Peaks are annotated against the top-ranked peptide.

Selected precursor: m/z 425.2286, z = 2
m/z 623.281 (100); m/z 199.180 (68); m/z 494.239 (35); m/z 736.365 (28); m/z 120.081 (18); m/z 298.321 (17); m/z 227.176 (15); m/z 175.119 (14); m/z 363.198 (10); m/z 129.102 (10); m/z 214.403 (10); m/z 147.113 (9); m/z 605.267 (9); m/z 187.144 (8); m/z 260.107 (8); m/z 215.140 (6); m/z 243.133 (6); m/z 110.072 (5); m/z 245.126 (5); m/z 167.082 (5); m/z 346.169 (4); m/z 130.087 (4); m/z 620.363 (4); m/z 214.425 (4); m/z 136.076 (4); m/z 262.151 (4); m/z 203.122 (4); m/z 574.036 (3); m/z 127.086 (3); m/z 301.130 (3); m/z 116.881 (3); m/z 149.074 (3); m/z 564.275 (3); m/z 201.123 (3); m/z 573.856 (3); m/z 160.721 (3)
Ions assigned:
175.119 y1
262.151 y2
363.198 y3
494.239 y4
623.281 y5
736.365 y6
227.176 b2
245.126 y2-17
346.169 y3-17
605.267 y5-18
199.180 a2
215.140 int(LE-28)
243.133 int(LE)
Candidates, best first:
- LLEMTSR | secure, 99%
Mods: none
Mass error: +0.1 ppm
Matched intensity: 69%
Species: Homo sapiens
Measured neutral mass: 848.443 Da
Order taken from the database: none

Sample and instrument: The sample comes from Homo sapiens. The study identifies proteins associated with VCX3A in the nuclei of A375 melanoma and PC-9 lung adenocarcinoma cells. Cells carrying a doxycycline-inducible 3xFlag-VCX3A construct were grown with or without doxycycline, and the uninduced samples served as matched anti-Flag immunoprecipitation controls. Conditions of this sample: material: nuclear extract; genotype: doxycycline-inducible 3xFlag-VCX3A; extract: anti-Flag immunoprecipitate. Protein cleavage by trypsin. The spectra come from Q Exactive HF, and fragmentation was by HCD.